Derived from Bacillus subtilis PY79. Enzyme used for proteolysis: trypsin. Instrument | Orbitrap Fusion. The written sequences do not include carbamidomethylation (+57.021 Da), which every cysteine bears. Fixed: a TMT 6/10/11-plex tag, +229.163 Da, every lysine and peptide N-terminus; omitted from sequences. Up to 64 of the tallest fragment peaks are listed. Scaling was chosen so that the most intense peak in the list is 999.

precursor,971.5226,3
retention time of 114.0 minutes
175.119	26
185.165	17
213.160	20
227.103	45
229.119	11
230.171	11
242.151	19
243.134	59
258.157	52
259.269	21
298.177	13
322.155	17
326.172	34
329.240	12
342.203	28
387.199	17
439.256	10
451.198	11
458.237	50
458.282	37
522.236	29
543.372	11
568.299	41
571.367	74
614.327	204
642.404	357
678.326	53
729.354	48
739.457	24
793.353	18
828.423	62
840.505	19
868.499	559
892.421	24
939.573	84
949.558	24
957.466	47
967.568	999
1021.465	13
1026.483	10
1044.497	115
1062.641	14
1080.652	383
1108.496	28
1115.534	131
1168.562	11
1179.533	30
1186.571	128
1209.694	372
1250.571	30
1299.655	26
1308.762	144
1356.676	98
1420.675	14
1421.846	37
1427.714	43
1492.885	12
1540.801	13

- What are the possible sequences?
  VEIAPEVIEVIAGIAASEVDGVAEM[Oxidation]R
Reliability: confident, 99%

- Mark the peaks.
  {"y1 +R": 175.119, "y2 +M[Oxidation]": 322.155, "y3 +E": 451.198, "y4 +A": 522.236, "y6 +GV": 678.326, "y7 +D": 793.353, "y8 +V": 892.421, "y9 +E": 1021.465, "y10 +S": 1108.496, "y11 +A": 1179.533, "y12 +A": 1250.571, "y14 +GI": 1420.675, "b1 +V": 329.240, "b2 +E": 458.282, "b3 +I": 571.367, "b4 +A": 642.404, "b5 +P": 739.457, "b6 +E": 868.499, "b7 +V": 967.568, "b8 +I": 1080.652, "b9 +E": 1209.694, "b10 +V": 1308.762, "b11 +I": 1421.846, "b12 +A": 1492.885, "y2-CH4SO": 258.157, "y3-CH4SO": 387.199, "y4-CH4SO": 458.237, "y6-CH4SO": 614.327, "y7-CH4SO": 729.354, "y8-CH4SO": 828.423, "y9-CH4SO": 957.466, "y10-CH4SO": 1044.497, "y11-CH4SO": 1115.534, "y12-CH4SO": 1186.571, "y13-CH4SO": 1299.655, "y14-CH4SO": 1356.676, "y15-CH4SO": 1427.714, "y16-CH4SO": 1540.801, "b7-H2O": 949.558, "b8-H2O": 1062.641, "a3": 543.372, "a6": 840.505, "a7": 939.573, "internal-VI-CO": 185.165, "internal-VI": 213.160, "internal-PE": 227.103, "internal-EV": 229.119, "internal-IAG": 242.151, "internal-EI": 243.134, "internal-PEV": 326.172, "internal-EVI": 342.203, "internal-PEVI": 439.256, "internal-PEVIE": 568.299, "whole tag": 230.171}

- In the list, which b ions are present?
  b1, b2, b3, b4, b5, b6, b7, b8, b9, b10, b11 and b12.

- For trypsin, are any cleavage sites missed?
  The peptide contains none.

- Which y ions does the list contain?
  y1, y2, y3, y4, y6, y7, y8, y9, y10, y11, y12 and y14.

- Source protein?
  Uncharacterized protein YqhY (yqhY, P54519), residues 19 to 44.